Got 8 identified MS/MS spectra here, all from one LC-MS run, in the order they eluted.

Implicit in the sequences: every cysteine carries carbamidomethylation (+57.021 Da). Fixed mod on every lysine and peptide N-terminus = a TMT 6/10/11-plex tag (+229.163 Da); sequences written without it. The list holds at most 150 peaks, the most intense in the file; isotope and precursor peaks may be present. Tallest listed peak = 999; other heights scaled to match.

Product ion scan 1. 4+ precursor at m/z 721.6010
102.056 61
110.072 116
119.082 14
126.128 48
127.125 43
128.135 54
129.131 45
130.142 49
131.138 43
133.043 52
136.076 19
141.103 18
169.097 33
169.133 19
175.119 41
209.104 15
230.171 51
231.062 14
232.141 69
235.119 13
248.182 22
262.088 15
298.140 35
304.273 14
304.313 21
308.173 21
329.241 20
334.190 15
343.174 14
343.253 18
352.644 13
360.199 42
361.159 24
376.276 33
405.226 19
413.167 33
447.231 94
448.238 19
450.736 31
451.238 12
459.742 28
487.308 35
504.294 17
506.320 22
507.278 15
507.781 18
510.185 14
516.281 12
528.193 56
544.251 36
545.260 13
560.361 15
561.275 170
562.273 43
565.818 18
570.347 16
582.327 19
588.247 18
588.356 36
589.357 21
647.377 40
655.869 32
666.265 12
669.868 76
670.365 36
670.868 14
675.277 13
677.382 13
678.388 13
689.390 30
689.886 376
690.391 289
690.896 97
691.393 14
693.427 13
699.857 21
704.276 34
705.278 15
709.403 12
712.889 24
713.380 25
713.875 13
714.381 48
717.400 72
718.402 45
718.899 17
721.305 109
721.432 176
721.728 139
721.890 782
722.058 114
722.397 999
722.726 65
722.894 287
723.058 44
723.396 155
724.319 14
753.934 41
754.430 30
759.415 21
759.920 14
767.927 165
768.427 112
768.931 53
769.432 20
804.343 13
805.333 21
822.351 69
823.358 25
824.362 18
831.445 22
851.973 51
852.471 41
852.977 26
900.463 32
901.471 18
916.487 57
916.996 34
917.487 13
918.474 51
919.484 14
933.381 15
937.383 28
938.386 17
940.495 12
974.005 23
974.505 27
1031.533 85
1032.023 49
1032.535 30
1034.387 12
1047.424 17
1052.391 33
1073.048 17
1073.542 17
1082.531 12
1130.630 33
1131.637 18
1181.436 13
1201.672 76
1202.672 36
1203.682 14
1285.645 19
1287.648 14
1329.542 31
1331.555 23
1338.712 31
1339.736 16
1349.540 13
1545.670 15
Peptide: VSATENSLVAHPVPAEDDTCNSQGR [0.99]
Modifications: only the fixed ones
Chemical formula: C115[13C]4H192N35[15N]O45S
Matched intensity: 40%
Bonds covered: 20 of 24
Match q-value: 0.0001
Source protein: LIM domain and actin-binding protein 1 (Lima1, F1LR10)
Fragment annotation: {"102.056": "imm. E", "110.072": "imm. H", "126.128": "reporter", "127.125": "reporter", "128.135": "reporter", "129.131": "reporter", "130.142": "reporter", "131.138": "reporter", "133.043": "imm. C(cam)", "141.103": "int(PA-CO)", "169.097": "int(PA)", "175.119": "y1", "209.104": "int(AH)", "230.171": "intact tag", "231.062": "int(DD)", "232.141": "y2", "235.119": "int(HP)", "262.088": "int(TC)", "298.140": "int(PAE)", "308.173": "int(VAH)", "329.241": "b1", "334.190": "int(HPV)", "343.174": "y3-NH3", "352.644": "y6-NH3++", "360.199": "y3", "361.159": "y6++", "405.226": "int(VAHP)", "413.167": "int(PAED)", "447.231": "y4", "448.238": "y4 13C", "487.308": "b3", "528.193": "int(PAEDD)", "544.251": "y5-NH3", "560.361": "a4", "561.275": "y5", "570.347": "b4-H2O", "588.356": "b4", "589.357": "b4 13C", "666.265": "y12-H2O++", "669.868": "b11++", "670.365": "b11++ 13C", "670.868": "b11++ 13C2", "675.277": "y12++", "704.276": "y6-NH3", "705.278": "y6-NH3 13C", "717.400": "b5", "718.402": "b5 13C", "759.415": "b13-NH3++", "759.920": "b13-NH3++ 13C", "767.927": "b13++", "768.427": "b13++ 13C", "768.931": "b13++ 13C2", "769.432": "b13++ 13C3", "804.343": "y7-H2O", "805.333": "y7-NH3", "822.351": "y7", "823.358": "y7 13C", "824.362": "y7 13C2", "831.445": "b6", "851.973": "b15++", "852.471": "b15++ 13C", "852.977": "b15++ 13C2", "900.463": "b7-H2O", "901.471": "b7-H2O 13C", "916.487": "b16++", "916.996": "b16++ 13C", "918.474": "b7", "919.484": "b7 13C", "937.383": "y8", "938.386": "y8 13C", "974.005": "b17++", "974.505": "b17++ 13C", "1031.533": "b18++", "1034.387": "y9-H2O", "1073.048": "b19-H2O++", "1073.542": "b19-H2O++ 13C", "1130.630": "b9", "1131.637": "b9 13C", "1181.436": "y10", "1201.672": "b10", "1202.672": "b10 13C", "1203.682": "b10 13C2", "1338.712": "b11", "1349.540": "y12", "1545.670": "y14"}

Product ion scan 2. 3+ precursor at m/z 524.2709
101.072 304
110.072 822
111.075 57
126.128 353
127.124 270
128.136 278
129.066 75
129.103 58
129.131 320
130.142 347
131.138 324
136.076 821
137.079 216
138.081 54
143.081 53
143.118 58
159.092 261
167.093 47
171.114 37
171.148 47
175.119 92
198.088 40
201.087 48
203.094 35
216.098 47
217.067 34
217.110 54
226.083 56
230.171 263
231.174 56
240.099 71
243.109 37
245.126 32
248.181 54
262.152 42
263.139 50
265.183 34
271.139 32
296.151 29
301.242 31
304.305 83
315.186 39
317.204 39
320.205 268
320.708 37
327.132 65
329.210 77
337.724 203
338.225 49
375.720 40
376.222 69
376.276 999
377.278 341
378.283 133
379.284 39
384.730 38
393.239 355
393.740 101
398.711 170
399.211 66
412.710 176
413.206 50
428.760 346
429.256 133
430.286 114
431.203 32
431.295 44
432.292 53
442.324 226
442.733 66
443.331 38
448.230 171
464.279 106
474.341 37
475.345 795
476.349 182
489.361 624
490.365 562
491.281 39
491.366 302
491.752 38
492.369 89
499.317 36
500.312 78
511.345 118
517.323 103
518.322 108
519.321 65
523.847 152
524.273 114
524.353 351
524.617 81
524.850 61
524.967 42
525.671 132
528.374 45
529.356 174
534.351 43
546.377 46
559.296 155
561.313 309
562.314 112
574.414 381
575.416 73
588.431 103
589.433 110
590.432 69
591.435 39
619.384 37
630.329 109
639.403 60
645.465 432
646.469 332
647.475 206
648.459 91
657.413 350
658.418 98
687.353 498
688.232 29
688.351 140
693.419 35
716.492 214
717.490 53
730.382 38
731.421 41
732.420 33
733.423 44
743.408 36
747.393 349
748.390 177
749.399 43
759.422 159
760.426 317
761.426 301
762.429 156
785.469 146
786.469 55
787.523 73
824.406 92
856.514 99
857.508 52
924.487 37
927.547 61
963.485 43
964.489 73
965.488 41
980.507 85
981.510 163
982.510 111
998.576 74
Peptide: AEEAGHWLWSR [0.99]
Modifications: only the fixed ones
Chemical formula: C69[13C]4H104N19[15N]O19
Matched intensity: 27%
Bonds covered: 8 of 10
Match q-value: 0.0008
Source protein: Plexin-B2 (Plxnb2, A6K7K6)
Fragment annotation: {"110.072": "imm. H", "111.075": "imm. H 13C", "126.128": "reporter", "127.124": "reporter", "128.136": "reporter", "129.131": "reporter", "130.142": "reporter", "131.138": "reporter", "159.092": "imm. W", "175.119": "y1", "230.171": "intact tag", "231.174": "intact tag 13C", "245.126": "y2-NH3", "262.152": "y2", "412.710": "b6++", "431.203": "y3-NH3", "442.733": "y6++", "448.230": "y3", "524.273": "precursor+++", "559.296": "b3", "561.313": "y4", "562.314": "y4 13C", "630.329": "b4", "687.353": "b5", "688.351": "b5 13C", "747.393": "y5", "748.390": "y5 13C", "749.399": "y5 13C2", "824.406": "b6"}
Further peaks fit a co-eluting peptide: VLSQQAAAVVK [z=3] - y1 376.276, b2 442.324, y2 475.345, b3 529.356, y3 574.414, b4 657.413, y5 716.492, b5 785.469, y6 787.523, b6 856.514, b7 927.547

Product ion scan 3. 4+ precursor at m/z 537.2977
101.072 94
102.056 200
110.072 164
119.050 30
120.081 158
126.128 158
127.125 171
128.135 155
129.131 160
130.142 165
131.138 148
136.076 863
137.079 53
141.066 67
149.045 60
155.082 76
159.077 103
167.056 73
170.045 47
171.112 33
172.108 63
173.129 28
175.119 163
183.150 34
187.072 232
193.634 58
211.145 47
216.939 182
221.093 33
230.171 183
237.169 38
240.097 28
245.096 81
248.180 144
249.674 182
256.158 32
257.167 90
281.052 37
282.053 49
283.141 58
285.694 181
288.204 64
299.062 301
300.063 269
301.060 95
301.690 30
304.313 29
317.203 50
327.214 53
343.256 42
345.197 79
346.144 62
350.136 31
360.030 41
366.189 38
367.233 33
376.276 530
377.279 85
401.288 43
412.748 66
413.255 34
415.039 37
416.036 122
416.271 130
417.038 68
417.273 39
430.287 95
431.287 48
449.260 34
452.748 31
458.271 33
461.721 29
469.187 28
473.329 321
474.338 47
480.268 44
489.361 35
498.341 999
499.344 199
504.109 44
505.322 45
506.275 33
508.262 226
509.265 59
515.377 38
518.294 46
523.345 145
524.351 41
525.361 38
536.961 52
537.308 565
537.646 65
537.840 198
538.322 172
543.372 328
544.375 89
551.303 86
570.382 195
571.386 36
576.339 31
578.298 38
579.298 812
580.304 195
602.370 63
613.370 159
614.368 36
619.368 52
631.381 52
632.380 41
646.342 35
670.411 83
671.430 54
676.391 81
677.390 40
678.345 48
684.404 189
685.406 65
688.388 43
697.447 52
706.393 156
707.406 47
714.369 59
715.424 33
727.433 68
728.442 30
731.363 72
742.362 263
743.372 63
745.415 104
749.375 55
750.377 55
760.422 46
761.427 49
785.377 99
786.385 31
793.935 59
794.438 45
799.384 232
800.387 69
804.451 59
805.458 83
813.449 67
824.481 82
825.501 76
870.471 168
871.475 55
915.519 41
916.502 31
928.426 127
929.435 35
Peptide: ISLPGQM[+15.9949]TGTPM[+15.9949]TPPK [0.99]
Modifications: oxidation on M7 and oxidation on M12
Chemical formula: C88[13C]8H162N20[15N]2O28S2
Matched intensity: 23%
Bonds covered: 10 of 15
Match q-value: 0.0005
Source protein: Golgi reassembly stacking protein 2 (Gorasp2, A0A8I6A616)
Fragment annotation: {"101.072": "imm. Q", "126.128": "reporter", "127.125": "reporter", "128.135": "reporter", "129.131": "reporter", "130.142": "reporter", "131.138": "reporter", "230.171": "intact tag", "237.169": "y2++", "283.141": "int(PGQ)", "285.694": "y3++", "327.214": "y4-H2O++", "343.256": "b1", "346.144": "int(TPM[+15.9949])", "376.276": "y1", "377.279": "y1 13C", "430.287": "b2", "431.287": "b2 13C", "449.260": "y6-H2O++", "473.329": "y2", "515.377": "a3", "525.361": "b3-H2O", "543.372": "b3", "544.375": "b3 13C", "570.382": "y3", "571.386": "y3 13C", "671.430": "y4", "697.447": "b5", "825.501": "b6", "915.519": "y6"}
Further peaks fit a co-eluting peptide: DYAYGEADPLIR [z=3] - y1 175.119, y2 288.204, y3 401.288, y4 498.341, b2 508.262, b3 579.298, y5 613.370, y6 684.404, b4 742.362, b5 799.384, y7 813.449, y8 870.471, b6 928.426

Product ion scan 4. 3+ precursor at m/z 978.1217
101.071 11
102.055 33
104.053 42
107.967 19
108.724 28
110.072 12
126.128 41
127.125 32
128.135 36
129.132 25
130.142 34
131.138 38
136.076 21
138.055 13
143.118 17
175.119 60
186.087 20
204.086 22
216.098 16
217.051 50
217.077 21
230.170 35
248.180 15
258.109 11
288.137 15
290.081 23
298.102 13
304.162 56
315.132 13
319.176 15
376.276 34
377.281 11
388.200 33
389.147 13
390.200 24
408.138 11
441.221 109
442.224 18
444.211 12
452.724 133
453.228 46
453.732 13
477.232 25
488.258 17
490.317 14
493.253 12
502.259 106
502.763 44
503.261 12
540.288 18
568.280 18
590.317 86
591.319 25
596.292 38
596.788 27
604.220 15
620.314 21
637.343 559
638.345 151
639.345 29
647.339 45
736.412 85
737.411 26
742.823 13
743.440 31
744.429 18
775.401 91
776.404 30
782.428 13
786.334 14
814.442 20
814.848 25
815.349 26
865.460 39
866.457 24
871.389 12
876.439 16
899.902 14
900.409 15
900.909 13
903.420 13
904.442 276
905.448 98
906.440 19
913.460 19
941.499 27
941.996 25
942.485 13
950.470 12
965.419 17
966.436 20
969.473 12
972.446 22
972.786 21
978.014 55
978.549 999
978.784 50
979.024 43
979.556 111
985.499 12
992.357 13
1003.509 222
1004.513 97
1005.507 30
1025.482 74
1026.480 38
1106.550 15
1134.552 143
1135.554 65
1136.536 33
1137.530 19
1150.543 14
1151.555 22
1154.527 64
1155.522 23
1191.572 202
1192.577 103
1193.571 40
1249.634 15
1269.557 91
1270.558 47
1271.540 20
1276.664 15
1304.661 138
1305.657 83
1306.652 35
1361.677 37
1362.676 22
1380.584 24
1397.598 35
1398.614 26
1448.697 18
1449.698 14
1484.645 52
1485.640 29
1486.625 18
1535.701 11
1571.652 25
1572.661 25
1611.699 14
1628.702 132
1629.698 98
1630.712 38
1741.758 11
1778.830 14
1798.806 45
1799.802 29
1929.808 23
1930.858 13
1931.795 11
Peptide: CSLGQEVMGIGSSQDECEVPVHER [0.99]
Modifications: only the fixed ones
Chemical formula: C116[13C]4H195N34[15N]O44S3
Matched intensity: 64%
Bonds covered: 23 of 23
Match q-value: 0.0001
Source protein: Tankyrase 1 binding protein 1 (Tnks1bp1, D3ZF26)
Fragment annotation: {"101.071": "imm. Q", "102.055": "imm. E", "104.053": "imm. M", "110.072": "imm. H", "126.128": "reporter", "127.125": "reporter", "128.135": "reporter", "129.132": "reporter", "130.142": "reporter", "131.138": "reporter", "175.119": "y1", "186.087": "int(GQ)", "216.098": "int(SQ)", "230.170": "intact tag", "258.109": "int(QE)", "288.137": "int(VMG)", "290.081": "int(EC)", "304.162": "y2", "315.132": "int(GQE)", "319.176": "y5++", "389.147": "int(CEV)", "390.200": "b1", "441.221": "y3", "442.224": "y3 13C", "477.232": "b2", "540.288": "y4", "590.317": "b3", "591.319": "b3 13C", "620.314": "y5-NH3", "637.343": "y5", "638.345": "y5 13C", "639.345": "y5 13C2", "647.339": "b4", "736.412": "y6", "737.411": "y6 13C", "742.823": "y12++", "775.401": "b5", "776.404": "b5 13C", "786.334": "y13++", "814.848": "y14++", "815.349": "y14++ 13C", "865.460": "y7", "866.457": "y7 13C", "871.389": "y15++", "899.902": "y16++", "900.409": "y16++ 13C", "900.909": "y16++ 13C2", "904.442": "b6", "905.448": "b6 13C", "965.419": "y17++", "972.446": "precursor-NH3+++", "972.786": "precursor-NH3+++ 13C", "985.499": "b7-H2O", "1003.509": "b7", "1004.513": "b7 13C", "1005.507": "b7 13C2", "1025.482": "y8", "1026.480": "y8 13C", "1106.550": "a8", "1134.552": "b8", "1135.554": "b8 13C", "1154.527": "y9", "1155.522": "y9 13C", "1191.572": "b9", "1192.577": "b9 13C", "1193.571": "b9 13C2", "1269.557": "y10", "1270.558": "y10 13C", "1276.664": "a10", "1304.661": "b10", "1305.657": "b10 13C", "1306.652": "b10 13C2", "1361.677": "b11", "1362.676": "b11 13C", "1380.584": "y11-NH3", "1397.598": "y11", "1448.697": "b12", "1449.698": "b12 13C", "1484.645": "y12", "1485.640": "y12 13C", "1628.702": "y14", "1629.698": "y14 13C", "1630.712": "y14 13C2", "1741.758": "y15", "1778.830": "b15", "1798.806": "y16", "1799.802": "y16 13C"}

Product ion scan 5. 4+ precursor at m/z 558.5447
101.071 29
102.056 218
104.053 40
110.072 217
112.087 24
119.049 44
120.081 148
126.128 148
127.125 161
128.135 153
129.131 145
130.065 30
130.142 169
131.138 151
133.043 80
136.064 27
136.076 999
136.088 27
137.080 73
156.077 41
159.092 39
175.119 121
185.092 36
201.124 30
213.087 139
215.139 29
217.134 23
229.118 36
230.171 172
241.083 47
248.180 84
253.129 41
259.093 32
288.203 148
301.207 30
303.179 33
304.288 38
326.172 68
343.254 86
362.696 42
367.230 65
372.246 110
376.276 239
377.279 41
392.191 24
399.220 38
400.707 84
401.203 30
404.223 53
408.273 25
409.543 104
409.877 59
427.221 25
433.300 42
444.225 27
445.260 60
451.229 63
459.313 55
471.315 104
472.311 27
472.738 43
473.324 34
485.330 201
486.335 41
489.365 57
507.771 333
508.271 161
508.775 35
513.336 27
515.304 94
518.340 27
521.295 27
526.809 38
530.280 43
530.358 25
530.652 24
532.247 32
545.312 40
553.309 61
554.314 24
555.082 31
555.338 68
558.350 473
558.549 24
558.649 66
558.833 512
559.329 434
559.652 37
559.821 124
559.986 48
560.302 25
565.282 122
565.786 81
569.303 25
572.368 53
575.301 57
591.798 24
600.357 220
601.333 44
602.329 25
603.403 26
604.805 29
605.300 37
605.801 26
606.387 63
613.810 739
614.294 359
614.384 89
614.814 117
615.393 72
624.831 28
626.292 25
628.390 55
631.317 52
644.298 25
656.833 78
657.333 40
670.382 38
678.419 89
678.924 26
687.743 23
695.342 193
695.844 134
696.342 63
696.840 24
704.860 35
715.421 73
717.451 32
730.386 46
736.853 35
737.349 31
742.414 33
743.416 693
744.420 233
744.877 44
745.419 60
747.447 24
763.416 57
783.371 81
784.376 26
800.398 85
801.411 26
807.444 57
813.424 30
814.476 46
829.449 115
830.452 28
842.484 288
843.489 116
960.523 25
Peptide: AALEEVYPDLTPEENRR [0.99]
Modifications: only the fixed ones
Chemical formula: C94[13C]4H156N25[15N]O33
Matched intensity: 53%
Bonds covered: 12 of 16
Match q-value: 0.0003
Fragment annotation: {"102.056": "imm. E", "112.087": "imm. R-NH3", "126.128": "reporter", "127.125": "reporter", "128.135": "reporter", "129.131": "reporter", "130.142": "reporter", "131.138": "reporter", "136.076": "imm. Y", "137.080": "imm. Y 13C", "175.119": "y1", "185.092": "int(PD-CO)", "201.124": "int(EV-CO)", "213.087": "int(PD)", "215.139": "int(LT)", "229.118": "int(EV)", "230.171": "intact tag", "241.083": "int(EE-H2O)", "259.093": "int(EE)", "301.207": "b1", "326.172": "int(PDL)", "372.246": "b2", "392.191": "y6-NH3++", "400.707": "y6++", "409.543": "y10+++", "409.877": "y10+++ 13C", "427.221": "int(PDLT)", "445.260": "y3", "451.229": "y7++", "485.330": "b3", "486.335": "b3 13C", "507.771": "y8++", "508.271": "y8++ 13C", "508.775": "y8++ 13C2", "565.282": "y9++", "565.786": "y9++ 13C", "604.805": "y10-H2O++", "605.300": "y10-NH3++", "605.801": "y10-NH3++ 13C", "613.810": "y10++", "626.292": "int(PEENR)", "695.342": "y11++", "695.844": "y11++ 13C", "696.342": "y11++ 13C2", "696.840": "y11++ 13C3", "715.421": "a5", "743.416": "b5", "744.420": "b5 13C", "744.877": "y12++", "745.419": "b5 13C2", "783.371": "y6-NH3", "784.376": "y6-NH3 13C", "800.398": "y6", "842.484": "b6", "843.489": "b6 13C"}
Further peaks fit a co-eluting peptide: IQEYCYDNIHFM[+15.9949]K [z=4] - y1 376.276, b2 471.315, b3 600.357, y3 670.382, b4 763.416, y4 807.444

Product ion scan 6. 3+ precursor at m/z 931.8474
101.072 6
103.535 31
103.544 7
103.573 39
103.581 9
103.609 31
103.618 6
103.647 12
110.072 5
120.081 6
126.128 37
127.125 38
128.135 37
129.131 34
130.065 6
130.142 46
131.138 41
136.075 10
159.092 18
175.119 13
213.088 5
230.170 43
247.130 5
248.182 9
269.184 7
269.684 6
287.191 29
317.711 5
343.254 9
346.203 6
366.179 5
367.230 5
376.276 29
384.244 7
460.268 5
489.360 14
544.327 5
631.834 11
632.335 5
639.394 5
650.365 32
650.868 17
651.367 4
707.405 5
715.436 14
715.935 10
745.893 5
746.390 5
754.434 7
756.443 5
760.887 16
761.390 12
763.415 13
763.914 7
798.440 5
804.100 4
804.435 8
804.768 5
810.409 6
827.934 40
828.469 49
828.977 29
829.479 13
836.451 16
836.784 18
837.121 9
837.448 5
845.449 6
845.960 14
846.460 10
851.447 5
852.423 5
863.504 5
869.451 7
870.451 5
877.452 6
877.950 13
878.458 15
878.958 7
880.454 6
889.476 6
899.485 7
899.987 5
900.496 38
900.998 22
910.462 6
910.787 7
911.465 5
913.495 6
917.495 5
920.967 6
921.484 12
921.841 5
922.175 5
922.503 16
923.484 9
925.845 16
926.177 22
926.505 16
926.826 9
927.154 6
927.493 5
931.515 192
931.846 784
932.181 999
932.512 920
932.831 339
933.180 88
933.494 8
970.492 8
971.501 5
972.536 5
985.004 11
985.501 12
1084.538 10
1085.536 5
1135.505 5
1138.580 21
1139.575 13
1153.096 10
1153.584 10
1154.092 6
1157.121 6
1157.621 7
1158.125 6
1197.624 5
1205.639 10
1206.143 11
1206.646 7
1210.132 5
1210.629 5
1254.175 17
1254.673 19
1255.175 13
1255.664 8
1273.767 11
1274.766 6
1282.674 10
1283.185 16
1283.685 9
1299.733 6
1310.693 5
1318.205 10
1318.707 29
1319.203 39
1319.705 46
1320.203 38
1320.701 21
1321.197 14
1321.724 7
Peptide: GPPPSWASEPERPSILSASELK [0.99]
Modifications: only the fixed ones
Chemical formula: C120[13C]8H203N29[15N]2O38
Matched intensity: 68%
Bonds covered: 10 of 21
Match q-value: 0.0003
Fragment annotation: {"126.128": "reporter", "127.125": "reporter", "128.135": "reporter", "129.131": "reporter", "130.142": "reporter", "131.138": "reporter", "159.092": "imm. W", "230.170": "intact tag", "287.191": "b1", "376.276": "y1", "384.244": "b2", "489.360": "y2", "715.436": "y11++", "715.935": "y11++ 13C", "760.887": "b12++", "761.390": "b12++ 13C", "804.100": "y20+++", "804.435": "y20+++ 13C", "804.768": "y20+++ 13C2", "828.469": "y13++", "828.977": "y13++ 13C", "829.479": "y13++ 13C2", "836.451": "y21+++", "836.784": "y21+++ 13C", "837.121": "y21+++ 13C2", "837.448": "y21+++ 13C3", "863.504": "y6", "922.503": "b7", "925.845": "precursor-H2O+++", "926.177": "precursor-H2O+++ 13C", "926.505": "precursor-H2O+++ 13C2", "931.846": "precursor+++", "932.181": "precursor+++ 13C", "932.512": "precursor+++ 13C2", "1138.580": "b9", "1139.575": "b9 13C", "1153.096": "b20++", "1157.121": "y19++", "1157.621": "y19++ 13C", "1158.125": "y19++ 13C2", "1205.639": "y20++", "1206.143": "y20++ 13C", "1206.646": "y20++ 13C2", "1254.175": "y21++", "1254.673": "y21++ 13C", "1255.175": "y21++ 13C2", "1273.767": "y10", "1274.766": "y10 13C"}

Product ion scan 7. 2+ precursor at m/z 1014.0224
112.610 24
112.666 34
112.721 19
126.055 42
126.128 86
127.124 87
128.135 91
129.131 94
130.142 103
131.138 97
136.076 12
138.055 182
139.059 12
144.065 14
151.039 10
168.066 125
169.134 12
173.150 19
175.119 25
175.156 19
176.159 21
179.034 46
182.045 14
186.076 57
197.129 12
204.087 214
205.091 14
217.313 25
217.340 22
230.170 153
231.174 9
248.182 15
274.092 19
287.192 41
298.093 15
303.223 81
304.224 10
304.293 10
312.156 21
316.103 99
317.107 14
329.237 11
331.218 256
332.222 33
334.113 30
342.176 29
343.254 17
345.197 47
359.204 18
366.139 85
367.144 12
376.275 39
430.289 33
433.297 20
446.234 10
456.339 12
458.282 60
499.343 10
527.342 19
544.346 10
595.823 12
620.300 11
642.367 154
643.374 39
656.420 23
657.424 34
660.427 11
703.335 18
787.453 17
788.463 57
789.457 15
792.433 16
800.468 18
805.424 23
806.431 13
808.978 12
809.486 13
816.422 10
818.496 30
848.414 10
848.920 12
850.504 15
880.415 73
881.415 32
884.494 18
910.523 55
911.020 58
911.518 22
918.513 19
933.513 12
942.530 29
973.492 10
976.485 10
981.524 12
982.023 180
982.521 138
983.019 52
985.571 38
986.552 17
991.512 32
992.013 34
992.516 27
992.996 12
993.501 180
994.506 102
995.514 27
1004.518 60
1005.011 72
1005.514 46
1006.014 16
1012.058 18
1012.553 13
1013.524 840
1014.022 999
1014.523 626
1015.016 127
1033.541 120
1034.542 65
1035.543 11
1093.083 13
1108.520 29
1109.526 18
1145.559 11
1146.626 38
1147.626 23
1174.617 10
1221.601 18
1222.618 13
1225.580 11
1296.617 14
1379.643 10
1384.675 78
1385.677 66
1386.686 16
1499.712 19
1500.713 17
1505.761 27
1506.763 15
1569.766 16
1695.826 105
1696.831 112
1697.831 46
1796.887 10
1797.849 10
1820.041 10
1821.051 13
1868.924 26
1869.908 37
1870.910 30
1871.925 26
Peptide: TPVDYIDLPYSSSPSR isolated at M+1 [0.90]
Modifications: only the fixed ones
Chemical formula: C88[13C]4H141N20[15N]O30
Matched intensity: 65%
Bonds covered: 11 of 15
Fragment annotation: {"126.128": "reporter", "127.124": "reporter", "128.135": "reporter", "129.131": "reporter", "130.142": "reporter", "131.138": "reporter", "136.076": "imm. Y", "175.119": "y1", "230.170": "intact tag", "231.174": "intact tag 13C", "303.223": "a1", "304.224": "a1 13C", "312.156": "int(PVD)", "331.218": "b1", "332.222": "b1 13C", "342.176": "y3-NH3", "359.204": "y3", "446.234": "y4", "499.343": "a3", "527.342": "b3", "620.300": "y6", "642.367": "b4", "643.374": "b4 13C", "805.424": "b5", "806.431": "b5 13C", "848.414": "y15++", "848.920": "y15++ 13C", "880.415": "y8", "881.415": "y8 13C", "918.513": "b6", "993.501": "y9", "994.506": "y9 13C", "995.514": "y9 13C2", "1004.518": "precursor-H2O++", "1005.011": "precursor-H2O++ 13C", "1005.514": "precursor-H2O++ 13C2", "1006.014": "precursor-H2O++ 13C3", "1013.524": "precursor++", "1014.022": "precursor++ 13C", "1014.523": "precursor++ 13C2", "1015.016": "precursor++ 13C3", "1033.541": "b7", "1034.542": "b7 13C", "1035.543": "b7 13C2", "1108.520": "y10", "1109.526": "y10 13C", "1146.626": "b8", "1147.626": "b8 13C", "1221.601": "y11", "1384.675": "y12", "1385.677": "y12 13C", "1386.686": "y12 13C2", "1499.712": "y13", "1500.713": "y13 13C", "1695.826": "y15", "1696.831": "y15 13C", "1697.831": "y15 13C2"}

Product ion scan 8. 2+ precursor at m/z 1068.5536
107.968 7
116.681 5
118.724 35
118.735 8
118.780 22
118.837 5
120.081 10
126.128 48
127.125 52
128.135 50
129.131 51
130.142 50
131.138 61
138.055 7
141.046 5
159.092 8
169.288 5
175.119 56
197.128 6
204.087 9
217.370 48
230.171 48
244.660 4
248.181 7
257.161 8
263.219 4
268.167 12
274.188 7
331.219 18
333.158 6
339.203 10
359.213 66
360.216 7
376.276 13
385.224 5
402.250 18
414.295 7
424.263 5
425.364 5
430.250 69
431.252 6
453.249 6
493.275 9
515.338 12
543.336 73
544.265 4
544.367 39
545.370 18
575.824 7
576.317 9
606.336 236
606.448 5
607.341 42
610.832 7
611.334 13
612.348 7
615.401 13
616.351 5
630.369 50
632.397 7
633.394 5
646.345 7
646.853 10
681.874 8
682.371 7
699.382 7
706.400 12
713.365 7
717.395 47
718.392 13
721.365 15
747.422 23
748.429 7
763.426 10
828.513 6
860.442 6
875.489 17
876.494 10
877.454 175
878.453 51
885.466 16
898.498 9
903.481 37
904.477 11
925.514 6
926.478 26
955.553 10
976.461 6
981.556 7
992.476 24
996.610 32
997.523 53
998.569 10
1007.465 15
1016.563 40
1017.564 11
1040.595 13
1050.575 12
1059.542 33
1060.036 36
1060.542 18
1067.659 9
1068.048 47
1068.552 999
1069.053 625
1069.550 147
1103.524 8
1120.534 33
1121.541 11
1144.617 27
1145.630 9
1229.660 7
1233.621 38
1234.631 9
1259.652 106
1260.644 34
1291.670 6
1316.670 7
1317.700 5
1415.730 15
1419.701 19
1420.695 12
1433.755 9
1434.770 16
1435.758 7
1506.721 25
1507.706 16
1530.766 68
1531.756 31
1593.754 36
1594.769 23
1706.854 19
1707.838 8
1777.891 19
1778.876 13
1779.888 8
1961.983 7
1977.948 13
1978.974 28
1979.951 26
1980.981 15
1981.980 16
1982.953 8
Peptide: EALSSWLQDGVDGFQVR [0.99]
Modifications: only the fixed ones
Chemical formula: C92[13C]4H147N24[15N]O30
Matched intensity: 79%
Bonds covered: 15 of 16
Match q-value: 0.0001
Source protein: Amino acid transporter heavy chain SLC3A2 (Slc3a2, Q794F9)
Fragment annotation: {"120.081": "imm. F", "126.128": "reporter", "127.125": "reporter", "128.135": "reporter", "129.131": "reporter", "130.142": "reporter", "131.138": "reporter", "159.092": "imm. W", "175.119": "y1", "230.171": "intact tag", "257.161": "y2-NH3", "274.188": "y2", "331.219": "a1", "333.158": "int(GFQ)", "359.213": "b1", "360.216": "b1 13C", "385.224": "y3-NH3", "402.250": "y3", "430.250": "b2", "431.252": "b2 13C", "515.338": "a3", "543.336": "b3", "606.336": "y5", "607.341": "y5 13C", "630.369": "b4", "699.382": "b5-H2O", "717.395": "b5", "721.365": "y6", "875.489": "a6", "876.494": "a6 13C", "877.454": "y8", "878.453": "y8 13C", "885.466": "b6-H2O", "903.481": "b6", "904.477": "b6 13C", "992.476": "y9", "1016.563": "b7", "1017.564": "b7 13C", "1059.542": "precursor-H2O++", "1060.036": "precursor-H2O++ 13C", "1060.542": "precursor-H2O++ 13C2", "1068.552": "precursor++", "1069.053": "precursor++ 13C", "1069.550": "precursor++ 13C2", "1103.524": "y10-NH3", "1120.534": "y10", "1121.541": "y10 13C", "1144.617": "b8", "1145.630": "b8 13C", "1233.621": "y11", "1234.631": "y11 13C", "1259.652": "b9", "1316.670": "b10", "1415.730": "b11", "1419.701": "y12", "1420.695": "y12 13C", "1506.721": "y13", "1530.766": "b12", "1593.754": "y14", "1594.769": "y14 13C", "1706.854": "y15", "1777.891": "y16", "1961.983": "b16"}

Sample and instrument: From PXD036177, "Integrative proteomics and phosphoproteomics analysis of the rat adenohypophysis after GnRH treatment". Derived from Rattus norvegicus. Conditions of this sample: material: adenohypophysis; multiplexed conditions: negative control and GnRH (gonadorelin) treated. Digest: trypsin. The measurements used Q Exactive HF as the mass spectrometer and HCD for fragmentation.